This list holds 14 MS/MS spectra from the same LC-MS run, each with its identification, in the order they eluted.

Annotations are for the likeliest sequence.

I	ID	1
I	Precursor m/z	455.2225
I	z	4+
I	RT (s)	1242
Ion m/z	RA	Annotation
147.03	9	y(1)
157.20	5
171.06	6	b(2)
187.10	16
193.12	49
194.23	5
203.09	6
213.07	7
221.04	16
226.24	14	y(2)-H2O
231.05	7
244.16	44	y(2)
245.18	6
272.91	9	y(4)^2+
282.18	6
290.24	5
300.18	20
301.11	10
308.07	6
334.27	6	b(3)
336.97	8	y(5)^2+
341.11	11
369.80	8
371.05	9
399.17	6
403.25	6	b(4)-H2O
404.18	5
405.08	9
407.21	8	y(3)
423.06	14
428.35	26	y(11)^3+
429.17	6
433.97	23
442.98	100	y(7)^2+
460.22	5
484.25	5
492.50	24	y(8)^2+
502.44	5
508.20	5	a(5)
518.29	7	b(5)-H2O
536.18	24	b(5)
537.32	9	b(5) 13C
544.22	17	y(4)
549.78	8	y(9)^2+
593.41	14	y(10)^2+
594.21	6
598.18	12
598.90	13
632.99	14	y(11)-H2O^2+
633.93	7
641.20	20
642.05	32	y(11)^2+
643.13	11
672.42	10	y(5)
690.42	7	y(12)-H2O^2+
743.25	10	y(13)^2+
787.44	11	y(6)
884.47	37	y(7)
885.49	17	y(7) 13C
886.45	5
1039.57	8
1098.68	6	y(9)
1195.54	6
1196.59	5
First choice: IGYSDPSDVPDKHYPK
Certainty: 0.99
Other candidates: n/a
Monoisotopic mass: 1816.8632 Da
Neutral mass: 1816.861 Da

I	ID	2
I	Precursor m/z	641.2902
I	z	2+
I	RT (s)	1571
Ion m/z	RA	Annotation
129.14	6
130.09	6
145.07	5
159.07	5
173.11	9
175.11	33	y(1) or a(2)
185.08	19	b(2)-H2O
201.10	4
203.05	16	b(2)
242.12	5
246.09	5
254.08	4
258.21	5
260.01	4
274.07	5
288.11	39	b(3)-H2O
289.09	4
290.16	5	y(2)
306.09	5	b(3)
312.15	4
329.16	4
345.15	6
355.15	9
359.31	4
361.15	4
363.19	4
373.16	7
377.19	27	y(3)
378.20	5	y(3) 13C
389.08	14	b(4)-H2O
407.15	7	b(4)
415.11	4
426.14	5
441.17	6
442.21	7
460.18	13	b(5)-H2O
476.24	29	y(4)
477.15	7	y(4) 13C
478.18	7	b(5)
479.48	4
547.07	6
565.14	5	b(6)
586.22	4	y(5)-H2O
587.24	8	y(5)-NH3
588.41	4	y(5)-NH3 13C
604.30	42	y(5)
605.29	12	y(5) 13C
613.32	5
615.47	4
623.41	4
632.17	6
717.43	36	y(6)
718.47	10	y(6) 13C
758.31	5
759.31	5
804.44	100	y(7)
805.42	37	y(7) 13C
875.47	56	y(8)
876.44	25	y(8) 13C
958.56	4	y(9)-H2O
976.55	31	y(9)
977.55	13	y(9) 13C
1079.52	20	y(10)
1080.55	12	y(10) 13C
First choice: DSCTASLQVSDR
Certainty: 0.90
Other candidates: n/a
Neutral mass: 1280.566 Da

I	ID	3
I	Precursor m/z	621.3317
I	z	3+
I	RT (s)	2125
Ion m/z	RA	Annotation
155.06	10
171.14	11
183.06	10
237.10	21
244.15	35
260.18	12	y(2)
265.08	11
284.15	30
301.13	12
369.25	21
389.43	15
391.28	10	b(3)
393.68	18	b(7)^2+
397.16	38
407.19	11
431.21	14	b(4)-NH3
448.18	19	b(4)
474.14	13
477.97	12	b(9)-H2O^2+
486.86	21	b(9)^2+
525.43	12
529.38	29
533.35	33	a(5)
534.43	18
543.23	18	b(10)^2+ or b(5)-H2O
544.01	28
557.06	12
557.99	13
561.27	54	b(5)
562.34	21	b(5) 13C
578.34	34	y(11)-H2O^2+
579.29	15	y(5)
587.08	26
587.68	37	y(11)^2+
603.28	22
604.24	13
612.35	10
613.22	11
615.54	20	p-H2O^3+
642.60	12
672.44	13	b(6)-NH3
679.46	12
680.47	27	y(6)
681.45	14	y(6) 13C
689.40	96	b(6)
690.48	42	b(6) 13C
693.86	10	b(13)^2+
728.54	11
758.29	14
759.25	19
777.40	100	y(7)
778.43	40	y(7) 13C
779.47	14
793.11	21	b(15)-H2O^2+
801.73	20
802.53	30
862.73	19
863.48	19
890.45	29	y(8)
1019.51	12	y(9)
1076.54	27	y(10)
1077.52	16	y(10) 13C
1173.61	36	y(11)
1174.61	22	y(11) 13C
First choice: RYAGLKPGELPTCESLK
Certainty: 0.90
Other candidates: n/a
Neutral mass: 1860.973 Da

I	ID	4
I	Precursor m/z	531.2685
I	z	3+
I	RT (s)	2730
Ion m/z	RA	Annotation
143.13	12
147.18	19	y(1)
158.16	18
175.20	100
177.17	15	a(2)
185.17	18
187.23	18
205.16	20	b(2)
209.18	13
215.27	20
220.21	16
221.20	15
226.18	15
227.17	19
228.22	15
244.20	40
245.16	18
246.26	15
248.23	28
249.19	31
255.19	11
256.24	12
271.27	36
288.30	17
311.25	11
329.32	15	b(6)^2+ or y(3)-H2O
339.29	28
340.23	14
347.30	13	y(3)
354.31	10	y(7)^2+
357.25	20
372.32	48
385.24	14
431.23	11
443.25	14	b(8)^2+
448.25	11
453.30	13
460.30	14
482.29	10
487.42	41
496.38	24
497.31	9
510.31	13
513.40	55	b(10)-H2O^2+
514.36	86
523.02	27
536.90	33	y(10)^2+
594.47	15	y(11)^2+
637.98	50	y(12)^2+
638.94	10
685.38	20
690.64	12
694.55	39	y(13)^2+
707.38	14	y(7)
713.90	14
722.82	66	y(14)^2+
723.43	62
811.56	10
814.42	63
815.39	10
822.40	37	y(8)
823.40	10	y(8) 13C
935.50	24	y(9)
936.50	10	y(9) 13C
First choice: FGISDHIDSACVTVK
Certainty: 0.90
Other candidates: n/a
Neutral mass: 1590.784 Da

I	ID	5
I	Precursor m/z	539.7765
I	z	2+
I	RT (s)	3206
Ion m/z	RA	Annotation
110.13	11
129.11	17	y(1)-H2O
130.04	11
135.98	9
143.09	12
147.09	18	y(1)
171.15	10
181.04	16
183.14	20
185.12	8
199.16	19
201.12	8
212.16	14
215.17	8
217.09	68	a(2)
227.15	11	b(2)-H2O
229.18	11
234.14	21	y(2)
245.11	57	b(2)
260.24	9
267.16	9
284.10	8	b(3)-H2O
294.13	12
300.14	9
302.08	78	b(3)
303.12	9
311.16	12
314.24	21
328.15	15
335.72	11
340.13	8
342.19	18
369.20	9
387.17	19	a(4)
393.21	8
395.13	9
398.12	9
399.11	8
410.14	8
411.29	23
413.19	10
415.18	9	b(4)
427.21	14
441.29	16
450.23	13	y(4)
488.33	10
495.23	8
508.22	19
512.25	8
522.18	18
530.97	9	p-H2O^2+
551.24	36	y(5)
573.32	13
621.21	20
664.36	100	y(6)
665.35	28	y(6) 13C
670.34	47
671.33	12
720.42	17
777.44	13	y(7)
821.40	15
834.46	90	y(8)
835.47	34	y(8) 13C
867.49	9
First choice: DEGILTCISK
Certainty: 0.90
Other candidates: n/a
Neutral mass: 1077.538 Da

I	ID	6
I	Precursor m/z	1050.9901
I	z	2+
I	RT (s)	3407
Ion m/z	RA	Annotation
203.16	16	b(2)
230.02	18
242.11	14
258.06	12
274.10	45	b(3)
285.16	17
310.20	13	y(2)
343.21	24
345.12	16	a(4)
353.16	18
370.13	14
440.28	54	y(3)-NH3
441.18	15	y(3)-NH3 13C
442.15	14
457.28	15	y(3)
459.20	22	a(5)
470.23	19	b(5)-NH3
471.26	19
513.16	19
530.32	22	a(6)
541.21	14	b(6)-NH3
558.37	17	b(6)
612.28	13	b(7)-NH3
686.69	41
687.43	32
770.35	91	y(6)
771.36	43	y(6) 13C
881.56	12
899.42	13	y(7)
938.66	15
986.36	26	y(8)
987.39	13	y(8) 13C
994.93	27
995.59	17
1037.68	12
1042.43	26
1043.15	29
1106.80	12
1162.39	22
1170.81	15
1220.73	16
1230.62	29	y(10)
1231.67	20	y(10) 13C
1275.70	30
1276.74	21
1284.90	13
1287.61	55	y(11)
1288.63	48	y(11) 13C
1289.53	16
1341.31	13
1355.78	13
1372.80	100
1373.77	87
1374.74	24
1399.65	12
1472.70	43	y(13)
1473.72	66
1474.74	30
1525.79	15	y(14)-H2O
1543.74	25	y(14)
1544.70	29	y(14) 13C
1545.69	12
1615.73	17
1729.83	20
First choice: VCAVNAAGQGPFSEPSEFYK
Certainty: 0.90
Other candidates: n/a
Neutral mass: 2099.966 Da

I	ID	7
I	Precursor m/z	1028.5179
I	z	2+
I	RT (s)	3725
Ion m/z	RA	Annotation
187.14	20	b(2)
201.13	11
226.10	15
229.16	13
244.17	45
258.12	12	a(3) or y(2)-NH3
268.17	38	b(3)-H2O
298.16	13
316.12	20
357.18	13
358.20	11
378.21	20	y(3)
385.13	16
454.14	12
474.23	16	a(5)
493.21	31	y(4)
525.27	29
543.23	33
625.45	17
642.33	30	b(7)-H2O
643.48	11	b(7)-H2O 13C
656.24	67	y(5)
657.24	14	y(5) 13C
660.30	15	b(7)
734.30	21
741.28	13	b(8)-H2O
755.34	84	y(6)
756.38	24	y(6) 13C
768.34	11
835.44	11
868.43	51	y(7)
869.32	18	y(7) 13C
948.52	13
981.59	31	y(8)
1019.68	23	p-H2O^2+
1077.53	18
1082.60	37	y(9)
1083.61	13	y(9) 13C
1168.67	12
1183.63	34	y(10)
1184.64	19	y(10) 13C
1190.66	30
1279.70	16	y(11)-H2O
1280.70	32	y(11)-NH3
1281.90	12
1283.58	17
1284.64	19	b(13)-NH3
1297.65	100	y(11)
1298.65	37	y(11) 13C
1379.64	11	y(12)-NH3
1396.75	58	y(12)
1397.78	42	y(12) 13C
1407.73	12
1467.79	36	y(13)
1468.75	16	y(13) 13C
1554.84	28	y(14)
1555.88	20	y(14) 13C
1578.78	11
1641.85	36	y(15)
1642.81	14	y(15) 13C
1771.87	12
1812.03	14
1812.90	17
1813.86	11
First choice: VSVESSAVNTTLIVYDCQK
Certainty: 0.90
Other candidates: n/a
Neutral mass: 2055.021 Da

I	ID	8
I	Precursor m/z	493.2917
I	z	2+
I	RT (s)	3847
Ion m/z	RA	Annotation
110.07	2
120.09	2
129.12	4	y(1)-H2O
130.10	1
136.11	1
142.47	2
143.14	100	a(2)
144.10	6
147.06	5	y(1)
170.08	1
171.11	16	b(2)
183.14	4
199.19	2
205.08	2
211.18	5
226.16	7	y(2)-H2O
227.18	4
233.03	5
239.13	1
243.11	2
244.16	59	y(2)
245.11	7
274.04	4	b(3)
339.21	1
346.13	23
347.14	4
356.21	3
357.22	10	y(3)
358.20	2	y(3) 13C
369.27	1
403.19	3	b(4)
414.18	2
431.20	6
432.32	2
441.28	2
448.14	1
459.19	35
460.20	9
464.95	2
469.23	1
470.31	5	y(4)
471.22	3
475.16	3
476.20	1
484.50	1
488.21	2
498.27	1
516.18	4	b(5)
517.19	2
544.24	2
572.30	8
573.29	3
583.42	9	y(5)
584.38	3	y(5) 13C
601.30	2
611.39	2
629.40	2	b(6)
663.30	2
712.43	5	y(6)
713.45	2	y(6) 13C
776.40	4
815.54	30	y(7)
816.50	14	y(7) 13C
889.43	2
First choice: GICELLIPK
Certainty: 0.90
Other candidates: n/a
Neutral mass: 984.569 Da

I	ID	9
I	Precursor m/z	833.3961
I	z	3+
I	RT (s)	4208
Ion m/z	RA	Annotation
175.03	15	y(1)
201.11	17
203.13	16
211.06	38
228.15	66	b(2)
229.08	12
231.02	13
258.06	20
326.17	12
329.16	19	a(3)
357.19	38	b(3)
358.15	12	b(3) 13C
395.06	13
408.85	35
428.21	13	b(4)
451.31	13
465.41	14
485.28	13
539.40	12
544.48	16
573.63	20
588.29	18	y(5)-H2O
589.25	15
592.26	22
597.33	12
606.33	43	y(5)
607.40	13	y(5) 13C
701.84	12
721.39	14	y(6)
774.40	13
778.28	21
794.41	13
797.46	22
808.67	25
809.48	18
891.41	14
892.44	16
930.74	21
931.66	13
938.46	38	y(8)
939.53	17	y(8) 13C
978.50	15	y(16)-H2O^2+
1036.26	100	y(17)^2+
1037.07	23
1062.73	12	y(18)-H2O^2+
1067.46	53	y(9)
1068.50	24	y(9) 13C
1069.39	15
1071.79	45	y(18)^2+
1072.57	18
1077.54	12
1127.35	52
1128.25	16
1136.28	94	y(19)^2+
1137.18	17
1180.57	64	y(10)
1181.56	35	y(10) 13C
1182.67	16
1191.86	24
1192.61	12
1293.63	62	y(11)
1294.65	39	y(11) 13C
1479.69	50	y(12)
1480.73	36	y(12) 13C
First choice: VQEAPIDEHWIIECNDGVFQR
Certainty: 0.90
Other candidates: n/a
Neutral mass: 2497.166 Da

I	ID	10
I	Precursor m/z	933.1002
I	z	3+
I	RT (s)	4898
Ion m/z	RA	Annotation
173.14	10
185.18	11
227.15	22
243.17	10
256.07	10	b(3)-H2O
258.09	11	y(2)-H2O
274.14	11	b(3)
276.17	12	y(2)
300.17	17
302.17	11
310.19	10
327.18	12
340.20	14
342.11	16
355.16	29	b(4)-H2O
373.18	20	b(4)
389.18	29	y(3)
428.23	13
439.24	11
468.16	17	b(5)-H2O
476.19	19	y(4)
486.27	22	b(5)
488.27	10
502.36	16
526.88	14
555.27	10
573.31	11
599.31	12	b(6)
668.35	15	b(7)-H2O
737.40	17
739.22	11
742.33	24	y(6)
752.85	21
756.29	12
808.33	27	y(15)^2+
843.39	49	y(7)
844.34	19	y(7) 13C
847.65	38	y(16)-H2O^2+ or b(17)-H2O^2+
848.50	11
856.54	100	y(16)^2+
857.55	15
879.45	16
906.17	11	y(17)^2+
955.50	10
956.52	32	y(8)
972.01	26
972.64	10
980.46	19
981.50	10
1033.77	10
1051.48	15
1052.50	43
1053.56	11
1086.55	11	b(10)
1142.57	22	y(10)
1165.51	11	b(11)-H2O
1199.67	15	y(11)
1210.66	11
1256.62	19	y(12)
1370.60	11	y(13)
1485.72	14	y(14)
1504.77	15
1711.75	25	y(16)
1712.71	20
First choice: ADSVILSWDVPEDNGGGEITCYSIEK
Certainty: 0.90
Other candidates: n/a
Neutral mass: 2796.279 Da

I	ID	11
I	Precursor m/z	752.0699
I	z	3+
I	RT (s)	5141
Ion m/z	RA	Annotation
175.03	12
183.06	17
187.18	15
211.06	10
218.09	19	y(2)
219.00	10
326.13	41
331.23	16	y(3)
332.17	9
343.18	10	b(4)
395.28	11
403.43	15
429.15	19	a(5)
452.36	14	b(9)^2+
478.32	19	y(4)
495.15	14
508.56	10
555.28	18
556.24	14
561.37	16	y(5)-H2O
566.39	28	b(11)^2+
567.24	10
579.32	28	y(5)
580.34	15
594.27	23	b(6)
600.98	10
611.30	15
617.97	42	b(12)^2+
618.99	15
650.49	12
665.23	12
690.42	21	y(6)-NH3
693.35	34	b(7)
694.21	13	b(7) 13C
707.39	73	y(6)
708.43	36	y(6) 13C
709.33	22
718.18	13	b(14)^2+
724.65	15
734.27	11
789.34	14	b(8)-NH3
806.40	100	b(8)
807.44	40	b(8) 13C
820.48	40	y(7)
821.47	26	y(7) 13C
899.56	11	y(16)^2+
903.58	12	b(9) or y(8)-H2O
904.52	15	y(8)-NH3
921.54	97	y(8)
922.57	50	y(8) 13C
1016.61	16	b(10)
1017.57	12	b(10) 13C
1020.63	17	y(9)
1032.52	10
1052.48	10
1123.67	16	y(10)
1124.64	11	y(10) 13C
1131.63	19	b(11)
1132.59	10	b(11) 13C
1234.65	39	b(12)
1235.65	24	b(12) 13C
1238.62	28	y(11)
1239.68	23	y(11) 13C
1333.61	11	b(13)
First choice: VGADNHVLPLDCVTLQTFLAK
Certainty: 0.90
Other candidates: n/a
Neutral mass: 2253.188 Da

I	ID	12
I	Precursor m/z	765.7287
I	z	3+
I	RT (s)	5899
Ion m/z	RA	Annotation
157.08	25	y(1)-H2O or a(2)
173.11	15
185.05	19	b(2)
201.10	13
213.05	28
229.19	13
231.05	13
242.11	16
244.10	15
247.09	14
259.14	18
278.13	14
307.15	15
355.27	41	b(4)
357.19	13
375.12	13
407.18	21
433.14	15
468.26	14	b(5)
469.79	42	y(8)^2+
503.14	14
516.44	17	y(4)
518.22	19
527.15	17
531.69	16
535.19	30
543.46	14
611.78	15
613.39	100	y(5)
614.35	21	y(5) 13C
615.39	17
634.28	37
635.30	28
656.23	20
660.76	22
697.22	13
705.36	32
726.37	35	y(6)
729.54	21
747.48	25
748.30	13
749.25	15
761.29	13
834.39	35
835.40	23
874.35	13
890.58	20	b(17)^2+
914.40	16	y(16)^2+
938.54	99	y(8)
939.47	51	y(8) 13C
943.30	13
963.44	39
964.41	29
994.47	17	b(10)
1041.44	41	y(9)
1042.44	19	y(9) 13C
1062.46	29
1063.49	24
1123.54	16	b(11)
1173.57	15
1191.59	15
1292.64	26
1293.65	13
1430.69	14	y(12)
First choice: AILGLPNSVEEMCPDIPVLER
Certainty: 0.90
Other candidates: n/a
Neutral mass: 2294.164 Da

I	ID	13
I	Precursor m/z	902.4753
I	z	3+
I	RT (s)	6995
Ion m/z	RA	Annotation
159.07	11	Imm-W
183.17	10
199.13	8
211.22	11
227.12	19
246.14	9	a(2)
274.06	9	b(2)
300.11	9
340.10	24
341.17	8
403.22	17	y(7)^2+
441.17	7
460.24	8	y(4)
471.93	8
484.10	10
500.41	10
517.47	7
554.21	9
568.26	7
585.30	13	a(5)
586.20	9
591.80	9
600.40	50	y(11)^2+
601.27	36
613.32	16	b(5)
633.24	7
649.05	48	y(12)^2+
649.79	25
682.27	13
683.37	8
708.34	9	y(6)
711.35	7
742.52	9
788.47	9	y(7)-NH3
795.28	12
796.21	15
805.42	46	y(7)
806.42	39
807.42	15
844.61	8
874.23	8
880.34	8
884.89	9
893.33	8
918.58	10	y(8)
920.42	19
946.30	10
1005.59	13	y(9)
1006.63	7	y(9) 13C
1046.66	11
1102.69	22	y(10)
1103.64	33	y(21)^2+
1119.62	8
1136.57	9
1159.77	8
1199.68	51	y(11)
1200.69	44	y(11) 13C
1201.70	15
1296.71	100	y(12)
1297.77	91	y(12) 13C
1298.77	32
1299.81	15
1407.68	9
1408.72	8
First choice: WSPELPVCAPIICPPPSIPTFATLR
Certainty: 0.90
Other candidates: n/a
Neutral mass: 2704.404 Da

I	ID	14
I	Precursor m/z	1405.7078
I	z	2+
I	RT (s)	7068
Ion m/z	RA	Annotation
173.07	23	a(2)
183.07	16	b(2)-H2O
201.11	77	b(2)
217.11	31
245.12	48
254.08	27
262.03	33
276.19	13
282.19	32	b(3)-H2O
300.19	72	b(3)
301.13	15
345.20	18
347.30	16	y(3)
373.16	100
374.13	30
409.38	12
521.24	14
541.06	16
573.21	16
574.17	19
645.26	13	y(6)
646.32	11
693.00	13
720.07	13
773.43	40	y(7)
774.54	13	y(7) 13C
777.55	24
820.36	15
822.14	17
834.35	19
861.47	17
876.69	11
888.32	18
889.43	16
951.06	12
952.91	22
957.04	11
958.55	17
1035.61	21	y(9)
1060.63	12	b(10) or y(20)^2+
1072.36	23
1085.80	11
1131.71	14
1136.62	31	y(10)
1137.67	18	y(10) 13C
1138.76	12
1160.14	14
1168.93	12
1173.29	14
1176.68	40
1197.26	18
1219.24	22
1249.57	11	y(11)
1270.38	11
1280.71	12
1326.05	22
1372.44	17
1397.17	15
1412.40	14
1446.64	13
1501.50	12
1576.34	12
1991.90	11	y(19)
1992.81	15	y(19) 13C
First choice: EAVFPFQPGSVAEVCITFDQANLTVK
Certainty: 0.90
Other candidates: n/a
Neutral mass: 2809.401 Da

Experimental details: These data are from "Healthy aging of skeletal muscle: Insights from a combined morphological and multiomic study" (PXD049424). In terms of species, the sample is from Homo sapiens. Sample details: material: skeletal muscle biopsy; clinical group: healthy (no neuromuscular disorder); extract: whole tissue protein lysate, tryptic digest. The proteins underwent trypsin digestion. Data were collected with HCD fragmentation on Orbitrap Fusion Lumos. Expect fragment mass errors of up to 0.5 m/z.